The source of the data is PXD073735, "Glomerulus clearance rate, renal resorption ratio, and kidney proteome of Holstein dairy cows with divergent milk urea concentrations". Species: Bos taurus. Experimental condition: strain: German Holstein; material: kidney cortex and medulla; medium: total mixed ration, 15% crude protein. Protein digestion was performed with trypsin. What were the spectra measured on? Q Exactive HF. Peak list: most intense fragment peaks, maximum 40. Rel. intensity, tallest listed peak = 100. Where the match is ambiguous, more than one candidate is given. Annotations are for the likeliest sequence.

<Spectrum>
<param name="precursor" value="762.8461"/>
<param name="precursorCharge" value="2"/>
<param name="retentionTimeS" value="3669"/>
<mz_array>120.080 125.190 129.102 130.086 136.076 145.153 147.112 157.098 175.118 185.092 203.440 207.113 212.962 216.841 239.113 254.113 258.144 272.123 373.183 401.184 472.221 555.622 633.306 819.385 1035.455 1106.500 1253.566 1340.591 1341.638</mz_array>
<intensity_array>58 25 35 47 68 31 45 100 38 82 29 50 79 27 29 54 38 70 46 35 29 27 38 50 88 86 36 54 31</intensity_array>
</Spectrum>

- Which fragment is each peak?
  immonium F at 120.080; y1-H2O at 129.102; y1-NH3 at 130.086; y1 at 147.112; a2 at 157.098; b2 at 185.092; b3-H2O at 254.113; y2-H2O at 258.144; b3 at 272.123; b4-H2O at 401.184; b5-H2O at 472.221; y5 at 633.306; y6 at 819.385; y8 at 1035.455; y9 at 1106.500; y10 at 1253.566; y11 at 1340.591

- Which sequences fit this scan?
  SPSFASEWDEIEK
ID confidence: 99%

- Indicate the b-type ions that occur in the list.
  b2 and b3.